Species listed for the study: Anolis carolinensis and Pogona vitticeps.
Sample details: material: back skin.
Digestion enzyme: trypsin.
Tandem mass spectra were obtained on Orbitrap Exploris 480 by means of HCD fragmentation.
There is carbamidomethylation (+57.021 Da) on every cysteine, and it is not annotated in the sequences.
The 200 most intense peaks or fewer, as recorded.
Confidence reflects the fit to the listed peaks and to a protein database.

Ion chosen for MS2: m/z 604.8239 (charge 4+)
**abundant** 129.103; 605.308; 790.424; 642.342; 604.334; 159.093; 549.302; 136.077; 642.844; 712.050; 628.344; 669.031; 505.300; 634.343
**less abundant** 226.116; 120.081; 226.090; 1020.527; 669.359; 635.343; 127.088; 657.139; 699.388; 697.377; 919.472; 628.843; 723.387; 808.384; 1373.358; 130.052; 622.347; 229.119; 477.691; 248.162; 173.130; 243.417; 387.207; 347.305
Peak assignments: 129.103 = y1-H2O | 159.093 = Imm-W | 248.162 = y2 | 387.207 = y8-NH3 2+ | 505.300 = y5 | 549.302 = b10 2+ | 634.343 = y6 | 635.343 = y6 isotope | 642.342 = b11 2+ | 642.844 = b11 2+ isotope | 790.424 = y8 | 919.472 = y9 | 1020.527 = y10
Top candidate: IGRKDIEIGDWITEGVESGITK
Est. probability: 90%
Theoretical neutral mass: 2415.2646 Da | Bond coverage: 8 of 21 | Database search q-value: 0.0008 | Measured neutral mass: 2415.266 Da